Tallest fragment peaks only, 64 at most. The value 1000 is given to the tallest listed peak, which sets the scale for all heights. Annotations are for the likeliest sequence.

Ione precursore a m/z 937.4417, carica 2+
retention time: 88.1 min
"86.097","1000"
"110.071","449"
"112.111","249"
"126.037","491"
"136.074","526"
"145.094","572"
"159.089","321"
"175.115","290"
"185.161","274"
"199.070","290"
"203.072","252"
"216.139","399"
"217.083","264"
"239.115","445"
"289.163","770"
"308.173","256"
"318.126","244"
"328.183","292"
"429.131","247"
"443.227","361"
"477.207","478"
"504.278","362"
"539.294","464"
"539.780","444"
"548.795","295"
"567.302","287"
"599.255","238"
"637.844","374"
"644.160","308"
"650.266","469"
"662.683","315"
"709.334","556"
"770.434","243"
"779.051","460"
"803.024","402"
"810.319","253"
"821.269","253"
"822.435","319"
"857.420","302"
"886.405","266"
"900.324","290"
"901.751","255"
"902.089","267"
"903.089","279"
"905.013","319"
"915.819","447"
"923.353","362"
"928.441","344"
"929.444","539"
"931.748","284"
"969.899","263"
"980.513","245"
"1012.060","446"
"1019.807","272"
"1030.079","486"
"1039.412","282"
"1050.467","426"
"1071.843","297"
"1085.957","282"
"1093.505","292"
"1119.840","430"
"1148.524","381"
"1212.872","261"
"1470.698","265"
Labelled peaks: 289.163 = y2, 709.334 = b7, 822.435 = b8, 1470.698 = b13, 1148.524 = y9-NH3, 928.441 = prec-H2O²⁺, 86.097 = L/I immonium, 110.071 = H immonium, 136.074 = Y immonium, 159.089 = W immonium
Candidate sequences:
#1 SGGWIAHILEQYDDNR 0.90
Calculated mass: 1872.8755 Da
Bonds covered: 4 of 15
Protein match: Citrate synthase (citZ, I3R1Q7)
Location: 342-357

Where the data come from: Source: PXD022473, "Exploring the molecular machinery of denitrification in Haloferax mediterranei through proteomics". Biological source: Haloferax mediterranei ATCC 33500. Recorded for this sample: strain: R-4 (ATCC 33500); material: membrane fraction (detergent micelles); genotype: wild type; treatment: anaerobic with 50 mM nitrate (denitrifying); time: 6 days anaerobic incubation; medium: 20% salt water with 0.5% yeast extract; extract: Triton X-100 solubilised membrane proteins; method: reversed-phase peptide LC, positive ESI QTOF, Auto MS/MS. The enzyme used for digestion was trypsin. The experiment used CID for fragmentation.